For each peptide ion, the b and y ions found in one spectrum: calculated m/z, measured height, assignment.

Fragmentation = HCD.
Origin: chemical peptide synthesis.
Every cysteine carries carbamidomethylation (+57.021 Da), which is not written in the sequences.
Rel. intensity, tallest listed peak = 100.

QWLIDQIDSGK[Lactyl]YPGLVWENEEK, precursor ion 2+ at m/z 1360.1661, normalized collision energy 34
147.113, 16% "y_1"
276.155, 8% "y_2"
315.145, 42% "b_2"
428.229, 52% "b_3"
519.241, 35% "y_4"
648.284, 31% "y_5"
784.399, 7% "b_6"
834.363, 84% "y_6"
933.431, 21% "y_7"
1046.515, 9% "y_8"
1103.537, 10% "y_9"
1200.589, 100% "y_10"
1363.653, 30% "y_11"
1620.790, 25% "y_13"

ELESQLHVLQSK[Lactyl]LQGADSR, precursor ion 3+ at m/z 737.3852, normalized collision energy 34
175.119, 28% "y_1"
243.134, 20% "b_2"
253.122, 3% "y_5 2+"
262.151, 100% "y_2"
317.151, 3% "y_6 2+"
373.693, 1% "y_7 2+"
377.178, 11% "y_3"
448.215, 8% "y_4"
505.237, 76% "y_5"
633.295, 77% "y_6"
700.351, 2% "b_6"
746.379, 79% "y_7"
755.902, 7% "y_13 2+"
812.444, 4% "y_14 2+"
837.410, 14% "b_7"
919.990, 6% "y_16 2+"
936.479, 19% "b_8"
946.495, 15% "y_8"
984.511, 8% "y_17 2+"
1033.527, 42% "y_9"
1049.563, 14% "b_9"
1161.586, 17% "y_10"
1177.621, 10% "b_10"
1264.653, 24% "b_11"
1274.670, 22% "y_11"
1373.738, 11% "y_12"
1464.769, 3% "b_12"
1510.797, 6% "y_13"

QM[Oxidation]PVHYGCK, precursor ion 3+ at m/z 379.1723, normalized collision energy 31
147.113, 100% "y_1"
182.586, 1% "y_3 2+"
276.101, 52% "b_2"
364.165, 19% "y_3"
382.181, 2% "y_6 2+"
472.222, 54% "b_4"

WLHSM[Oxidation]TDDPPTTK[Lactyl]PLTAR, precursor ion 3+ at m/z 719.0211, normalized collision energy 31
175.119, 35% "y_1"
246.156, 6% "y_2"
279.174, 13% "y_5 2+"
347.204, 10% "y_3"
379.232, 5% "y_6 2+"
429.756, 6% "y_7 2+"
437.230, 28% "b_3"
460.288, 10% "y_4"
480.280, 3% "y_8 2+"
501.703, 7% "b_8 2+"
524.262, 5% "b_4"
528.806, 9% "y_9 2+"
550.229, 6% "b_9 2+"
557.341, 100% "y_5"
577.332, 63% "y_10 2+"
598.756, 5% "b_10 2+"
649.280, 3% "b_11 2+"
671.297, 4% "b_5"
757.457, 17% "y_6"
799.861, 6% "b_13 2+"
858.504, 29% "y_7"
887.372, 3% "b_7"
904.930, 1% "b_15 2+"
959.552, 22% "y_8"
1002.399, 52% "b_8"
1056.605, 41% "y_9"
1099.451, 5% "b_9"
1153.658, 4% "y_10"
1297.552, 2% "b_11"
1598.716, 3% "b_13"
1695.768, 1% "b_14"

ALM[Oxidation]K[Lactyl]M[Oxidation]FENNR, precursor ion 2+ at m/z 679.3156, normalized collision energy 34
175.119, 1% "y_1"
185.128, 1% "b_2"
679.315, 100% "b_5"
679.316, 100% "y_5"

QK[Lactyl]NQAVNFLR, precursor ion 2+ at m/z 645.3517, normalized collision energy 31
175.119, 57% "y_1"
288.203, 17% "y_2"
321.664, 1% "b_5 2+"
324.695, 1% "y_5 2+"
329.182, 34% "b_2"
371.198, 1% "b_6 2+"
435.271, 14% "y_3"
443.225, 22% "b_3"
481.264, 3% "y_8 2+"
549.314, 76% "y_4"
558.296, 3% "b_9 2+"
571.283, 1% "b_4"
581.322, 2% "y_9 2+"
642.321, 2% "b_5"
648.383, 49% "y_5"
719.420, 65% "y_6"
847.478, 35% "y_7"
855.432, 1% "b_7"
961.521, 100% "y_8"
1161.637, 6% "y_9"